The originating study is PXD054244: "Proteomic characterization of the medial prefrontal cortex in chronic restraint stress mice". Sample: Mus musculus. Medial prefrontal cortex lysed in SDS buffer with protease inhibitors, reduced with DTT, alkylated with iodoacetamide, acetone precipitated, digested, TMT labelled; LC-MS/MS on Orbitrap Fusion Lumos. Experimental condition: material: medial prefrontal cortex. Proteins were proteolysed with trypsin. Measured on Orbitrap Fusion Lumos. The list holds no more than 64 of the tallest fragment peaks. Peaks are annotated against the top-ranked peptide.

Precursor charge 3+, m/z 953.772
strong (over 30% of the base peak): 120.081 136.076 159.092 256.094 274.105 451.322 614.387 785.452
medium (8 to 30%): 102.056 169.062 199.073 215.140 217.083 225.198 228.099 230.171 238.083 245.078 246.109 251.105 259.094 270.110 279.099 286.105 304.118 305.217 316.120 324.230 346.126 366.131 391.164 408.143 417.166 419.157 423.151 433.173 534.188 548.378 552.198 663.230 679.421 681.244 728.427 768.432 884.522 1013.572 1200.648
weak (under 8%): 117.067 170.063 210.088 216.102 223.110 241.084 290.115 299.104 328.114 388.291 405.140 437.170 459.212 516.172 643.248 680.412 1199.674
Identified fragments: y1 = 451.322, y2 = 614.387, y3 = 728.427, y4 = 785.452, y5 = 884.522, y6 = 1013.572, b3 = 274.105, b4 = 437.170, b5 = 552.198, b6 = 681.244, y4-NH3 = 768.432, b2-H2O = 169.062, b3-H2O = 256.094, b4-H2O = 419.157, b5-H2O = 534.188, b6-H2O = 663.230, a1 = 102.056, a3 = 246.109, internal SE-H2O = 199.073, internal IT = 215.140, internal SE = 217.083, internal SY-CO = 223.110, internal EE-H2O = 241.084, internal DE = 245.078, internal SY = 251.105, internal EE = 259.094, internal YD = 279.099, internal TDS-H2O = 286.105, internal TDS = 304.118, internal SEE-H2O = 328.114, internal SEE = 346.126, internal SYD = 366.131, internal YDE = 408.143, internal EASE = 417.166, internal GSYD = 423.151, internal SEEI = 459.212, immonium F = 120.081, immonium Y = 136.076, immonium W = 159.092, tag ion = 305.217, b2-H2O isotope = 170.063
Best candidate: [+42.0106]-SGSYDEASEEITDSFWEVGNYK[+304.2071] 90%
PTMs: acetylation on the N-terminus and a TMTpro tag on K22 | Elemental formula: C120[13C]7H180N26[15N]2O47 | Calculated mass: 2858.2731 Da | Intensity explained: 82% | Bonds covered: 10 of 21 | Protein match: Protein kinase C and casein kinase substrate in neurons protein 1 (Pacsin1, Q61644) | Location: 2-23 | Protein's organism: Mus musculus | Measured neutral mass: 2858.294 Da | Order taken from the database: S1-S3, A7-W16